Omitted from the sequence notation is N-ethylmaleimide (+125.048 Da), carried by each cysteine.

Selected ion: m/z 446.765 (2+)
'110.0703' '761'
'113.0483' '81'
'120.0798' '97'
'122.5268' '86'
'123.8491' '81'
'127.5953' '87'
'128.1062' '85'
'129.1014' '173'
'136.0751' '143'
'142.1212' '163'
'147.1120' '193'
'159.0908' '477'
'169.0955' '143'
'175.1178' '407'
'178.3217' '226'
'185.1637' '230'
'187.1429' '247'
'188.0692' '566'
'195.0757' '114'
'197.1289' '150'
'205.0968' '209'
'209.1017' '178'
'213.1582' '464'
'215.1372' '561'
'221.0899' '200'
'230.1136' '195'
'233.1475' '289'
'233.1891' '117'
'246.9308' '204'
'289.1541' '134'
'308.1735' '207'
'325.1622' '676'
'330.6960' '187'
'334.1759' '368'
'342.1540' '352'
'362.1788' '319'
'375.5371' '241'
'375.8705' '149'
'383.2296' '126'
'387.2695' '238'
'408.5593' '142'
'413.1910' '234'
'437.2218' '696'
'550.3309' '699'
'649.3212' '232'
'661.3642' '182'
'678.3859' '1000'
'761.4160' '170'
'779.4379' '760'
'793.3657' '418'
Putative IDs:
- ITQYLVR	very likely, 95%
Modified residues: none; Calculated mass: 891.5178 Da; Matched intensity: 32%; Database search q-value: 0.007; Measured neutral mass: 891.515 Da; Stretches of unproven order: L5-V6
Peaks accounted for:
'110.0703' '761' <unknown>
'113.0483' '81' <unknown>
'120.0798' '97' <unknown>
'122.5268' '86' <unknown>
'123.8491' '81' <unknown>
'127.5953' '87' <unknown>
'128.1062' '85' <unknown>
'129.1014' '173' <unknown>
'136.0751' '143' <imm. Y>
'142.1212' '163' <unknown>
'147.1120' '193' <unknown>
'159.0908' '477' <unknown>
'169.0955' '143' <unknown>
'175.1178' '407' <y1>
'178.3217' '226' <unknown>
'185.1637' '230' <unknown>
'187.1429' '247' <a2>
'188.0692' '566' <unknown>
'195.0757' '114' <unknown>
'197.1289' '150' <b2-H2O>
'205.0968' '209' <unknown>
'209.1017' '178' <unknown>
'213.1582' '464' <unknown>
'215.1372' '561' <b2>
'221.0899' '200' <unknown>
'230.1136' '195' <unknown>
'233.1475' '289' <unknown>
'233.1891' '117' <unknown>
'246.9308' '204' <unknown>
'289.1541' '134' <unknown>
'308.1735' '207' <unknown>
'325.1622' '676' <unknown>
'330.6960' '187' <unknown>
'334.1759' '368' <unknown>
'342.1540' '352' <unknown>
'362.1788' '319' <unknown>
'375.5371' '241' <unknown>
'375.8705' '149' <unknown>
'383.2296' '126' <unknown>
'387.2695' '238' <y3>
'408.5593' '142' <unknown>
'413.1910' '234' <unknown>
'437.2218' '696' <unknown>
'550.3309' '699' <y4>
'649.3212' '232' <unknown>
'661.3642' '182' <y5-NH3>
'678.3859' '1000' <y5>
'761.4160' '170' <y6-H2O>
'779.4379' '760' <y6>
'793.3657' '418' <unknown>

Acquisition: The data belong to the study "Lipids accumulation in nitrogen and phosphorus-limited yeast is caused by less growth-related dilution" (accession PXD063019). The study covers Yarrowia lipolytica and Rhodotorula toruloides. Experimental condition: strain: IFO0880; material: cells; method: label-free data-dependent acquisition, Orbitrap Fusion Lumos. Peptides were produced with trypsin as the protease. Tandem mass spectra were obtained by HCD.